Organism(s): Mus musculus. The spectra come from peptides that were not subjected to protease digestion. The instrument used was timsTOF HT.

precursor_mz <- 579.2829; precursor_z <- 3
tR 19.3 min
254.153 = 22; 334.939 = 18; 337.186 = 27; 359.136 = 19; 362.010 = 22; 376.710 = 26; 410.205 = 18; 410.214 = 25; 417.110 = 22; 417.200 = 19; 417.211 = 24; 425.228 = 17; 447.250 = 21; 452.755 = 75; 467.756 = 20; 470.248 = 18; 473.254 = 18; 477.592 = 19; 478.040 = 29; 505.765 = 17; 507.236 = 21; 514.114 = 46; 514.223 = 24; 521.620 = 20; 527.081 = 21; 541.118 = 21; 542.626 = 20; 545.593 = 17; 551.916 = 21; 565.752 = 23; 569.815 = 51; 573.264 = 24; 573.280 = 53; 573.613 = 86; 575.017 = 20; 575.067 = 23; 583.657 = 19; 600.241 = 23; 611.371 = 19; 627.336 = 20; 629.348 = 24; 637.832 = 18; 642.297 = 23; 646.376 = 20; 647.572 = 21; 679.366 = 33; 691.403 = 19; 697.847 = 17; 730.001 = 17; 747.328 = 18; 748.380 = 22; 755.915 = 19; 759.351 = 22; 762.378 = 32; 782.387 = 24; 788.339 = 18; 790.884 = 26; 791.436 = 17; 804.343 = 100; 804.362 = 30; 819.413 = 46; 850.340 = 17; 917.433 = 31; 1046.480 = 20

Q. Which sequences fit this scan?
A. NRYKQEIGFSNWGH
Assignment confidence: 0.99

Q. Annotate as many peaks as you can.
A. 410.205 b6(2+) | 573.280 p-H2O(3+) | 573.613 p-NH3(3+) | 600.241 y5 | 747.328 y6 | 762.378 b12(2+) | 790.884 b13(2+) | 804.343 y7 | 819.413 b6 | 917.433 y8 | 1046.480 y9

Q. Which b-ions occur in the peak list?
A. b6, b12 and b13.